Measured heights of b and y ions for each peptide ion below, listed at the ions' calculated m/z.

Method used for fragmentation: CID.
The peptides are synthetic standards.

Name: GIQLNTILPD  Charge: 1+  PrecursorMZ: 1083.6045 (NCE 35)
412.255 1 b4
526.298 2 b5
627.346 2 b6
740.430 28 b7
853.514 100 b8
950.567 2 b9

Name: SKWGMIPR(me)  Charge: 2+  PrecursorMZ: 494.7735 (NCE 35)
189.135 2 y1
216.134 25 b2
286.187 7 y2
387.210 2 y6++
399.271 7 y3
400.710 1 b7++
402.214 19 b3
451.257 5 y7++
459.235 5 b4
530.312 6 y4
587.333 45 y5
590.276 4 b5
703.360 5 b6
773.413 100 y6
800.412 1 b7

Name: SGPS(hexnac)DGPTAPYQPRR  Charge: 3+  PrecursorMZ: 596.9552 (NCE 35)
408.727 18 y6++
444.246 64 y7++
543.296 91 y9++
571.807 100 y10++
629.320 9 y11++
774.376 64 y12++
822.902 27 y13++
988.532 9 y8